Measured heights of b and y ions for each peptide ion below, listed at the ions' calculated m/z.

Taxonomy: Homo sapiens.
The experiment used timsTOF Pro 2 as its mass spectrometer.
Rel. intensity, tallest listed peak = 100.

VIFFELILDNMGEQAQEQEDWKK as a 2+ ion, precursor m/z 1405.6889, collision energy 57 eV
275.2078 100 y2
461.2871 60 y3
576.3140 43 y4
749.4232 17 b6
833.4152 19 y6
862.5073 16 b7
975.5914 94 b8
1090.5164 65 y8
1090.6183 16 b9
1161.5535 89 y9
1204.6613 40 b10
1289.6121 16 y10

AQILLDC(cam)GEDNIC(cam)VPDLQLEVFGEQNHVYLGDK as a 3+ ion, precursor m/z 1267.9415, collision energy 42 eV
426.2711 43 b4
539.3552 43 b5
1000.4768 19 b9
1101.0472 98 y19++
1202.5801 70 y10
1229.5466 20 b11
1230.5968 20 y21++
1342.6307 100 b12

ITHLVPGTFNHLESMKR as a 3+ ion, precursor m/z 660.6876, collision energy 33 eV
352.1979 47 b3
434.2544 22 y3
450.7396 18 y7++
465.2820 38 b4
507.7611 15 y8++
521.2864 31 y4
564.3504 52 b5
581.2953 50 y9++
609.3250 16 b11++
631.8192 35 y10++
650.3290 54 y5
660.3299 34 y11++
708.8563 100 y12++
758.3904 15 y13++
763.4131 23 y6
883.4620 7 y15++
900.4720 32 y7
966.5407 7 b9
1014.5150 29 y8
1080.5836 30 b10

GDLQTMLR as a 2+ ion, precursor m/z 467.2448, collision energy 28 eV
286.1397 28 b3
288.2030 19 y2
419.2435 32 y3
515.2460 26 b5
520.2912 100 y4
648.3497 87 y5
761.4338 40 y6